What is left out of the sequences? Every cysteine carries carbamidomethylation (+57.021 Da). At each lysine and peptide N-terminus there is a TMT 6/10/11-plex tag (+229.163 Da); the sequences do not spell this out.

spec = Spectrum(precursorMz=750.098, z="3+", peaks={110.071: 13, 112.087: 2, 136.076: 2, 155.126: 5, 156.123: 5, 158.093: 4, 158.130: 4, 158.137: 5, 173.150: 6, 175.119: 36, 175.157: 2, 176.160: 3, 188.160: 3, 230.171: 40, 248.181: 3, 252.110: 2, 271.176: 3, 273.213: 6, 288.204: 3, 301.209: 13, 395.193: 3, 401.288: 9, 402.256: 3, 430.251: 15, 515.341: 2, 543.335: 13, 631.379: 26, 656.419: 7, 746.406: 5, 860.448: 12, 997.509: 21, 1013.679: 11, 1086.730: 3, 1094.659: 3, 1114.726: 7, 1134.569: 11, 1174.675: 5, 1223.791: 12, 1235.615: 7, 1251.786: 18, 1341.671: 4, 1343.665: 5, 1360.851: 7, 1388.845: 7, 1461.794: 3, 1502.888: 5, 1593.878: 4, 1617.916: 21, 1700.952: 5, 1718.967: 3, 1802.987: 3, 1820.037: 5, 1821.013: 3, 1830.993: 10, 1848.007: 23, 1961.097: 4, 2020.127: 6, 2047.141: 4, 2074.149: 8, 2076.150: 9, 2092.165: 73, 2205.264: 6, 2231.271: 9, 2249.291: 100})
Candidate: AELIKTHHNDTELIR 99%
Modifications: only the fixed ones
Elemental formula: C93[13C]8H168N26[15N]2O29
Theoretical neutral mass: 2247.2741 Da
Matched intensity: 57%
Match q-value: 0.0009
Precursor neutral mass: 2247.272 Da
Stretches of unproven order: none
Ion assignments: 175.119 = y1 | 288.204 = y2 | 401.288 = y3 | 631.379 = y5 | 746.406 = y6 | 860.448 = y7 | 997.509 = y8 | 1134.569 = y9 | 1235.615 = y10 | 301.209 = b1 | 430.251 = b2 | 543.335 = b3 | 656.419 = b4 | 1013.679 = b5 | 1114.726 = b6 | 1251.786 = b7 | 1388.845 = b8 | 1502.888 = b9 | 1617.916 = b10 | 1718.967 = b11 | 1848.007 = b12 | 1961.097 = b13 | 158.093 = y1-NH3 | 271.176 = y2-NH3 | 1700.952 = b11-H2O | 1830.993 = b12-NH3 | 273.213 = a1 | 402.256 = a2 | 515.341 = a3 | 1086.730 = a6 | 1223.791 = a7 | 1360.851 = a8 | 252.110 = int. HN | 110.071 = H immonium | 112.087 = R-NH3 immonium | 230.171 = tag ion

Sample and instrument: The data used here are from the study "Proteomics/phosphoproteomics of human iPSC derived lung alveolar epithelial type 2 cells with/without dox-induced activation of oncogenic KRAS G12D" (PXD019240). Taxon: Homo sapiens. Conditions of this sample: strain: iPSC line with NKX2-1 GFP and SFTPC tdTomato reporters; material: iPSC-derived alveolar epithelial type 2 cells; genotype: doxycycline-inducible KRAS G12D in AAVS1; extract: whole proteome; tmt mix: doxycycline vs vehicle. Cleavage enzyme: trypsin. MS/MS acquired on Q Exactive HF-X. Processing: isotope clusters collapsed and converted to charge 1; other peaks left as measured.